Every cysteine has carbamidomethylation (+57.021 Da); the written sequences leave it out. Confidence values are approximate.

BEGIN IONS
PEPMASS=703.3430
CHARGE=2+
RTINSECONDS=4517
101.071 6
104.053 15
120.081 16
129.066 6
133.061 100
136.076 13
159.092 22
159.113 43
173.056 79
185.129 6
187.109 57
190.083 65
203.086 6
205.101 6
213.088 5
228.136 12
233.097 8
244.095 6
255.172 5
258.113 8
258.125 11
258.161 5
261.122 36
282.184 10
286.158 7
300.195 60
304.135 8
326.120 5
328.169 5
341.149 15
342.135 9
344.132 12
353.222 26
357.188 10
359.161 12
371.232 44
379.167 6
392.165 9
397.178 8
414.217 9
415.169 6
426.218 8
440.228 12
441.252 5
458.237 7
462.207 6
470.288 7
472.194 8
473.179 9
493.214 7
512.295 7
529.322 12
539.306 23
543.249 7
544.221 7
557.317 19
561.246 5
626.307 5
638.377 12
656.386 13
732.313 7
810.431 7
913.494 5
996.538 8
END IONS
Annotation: 133.061: y1, 190.083: y2, 261.122: y3, 392.165: y4, 493.214: y5, 187.109: b2, 300.195: b3, 371.232: b4, 557.317: b5, 656.386: b6, 913.494: b8, 173.056: y2-NH3, 244.095: y3-NH3, 732.313: y7-H2O, 282.184: b3-H2O, 353.222: b4-H2O, 539.306: b5-H2O, 638.377: b6-H2O, 996.538: b9-H2O, 159.113: a2, 529.322: a5, 129.066: AG internal, 185.129: LA internal, 203.086: MA internal, 205.101: TM-CO internal, 228.136: VQ internal, 233.097: TM internal, 258.113: QE internal, 258.125: AW internal, 258.161: WV-CO internal, 286.158: WV internal, 304.135: TMA internal, 341.149: QET-H2O internal, 359.161: QET internal, 414.217: WVQ internal, 101.071: immonium Q, 104.053: immonium M, 159.092: immonium W
Putative IDs:
1) SVLAWVQETMAGN 0.99
Calculated monoisotopic mass: 1404.6708 Da; Cleavages seen: 10 of 12; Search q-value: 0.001; From protein: Haptoglobin (LOC113935937, A0A6J2EZV6); Taxon: Zalophus californianus; Measured neutral mass: 1404.671 Da; Cleavage: one end was not made by the enzyme; Residues the ladder does not order: S1-V2, Q7-E8

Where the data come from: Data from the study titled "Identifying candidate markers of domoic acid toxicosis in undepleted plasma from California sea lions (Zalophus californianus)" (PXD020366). The sample material stems from Zalophus californianus. Proteolysis was carried out with trypsin. The instrument in this experiment was Orbitrap Fusion Lumos.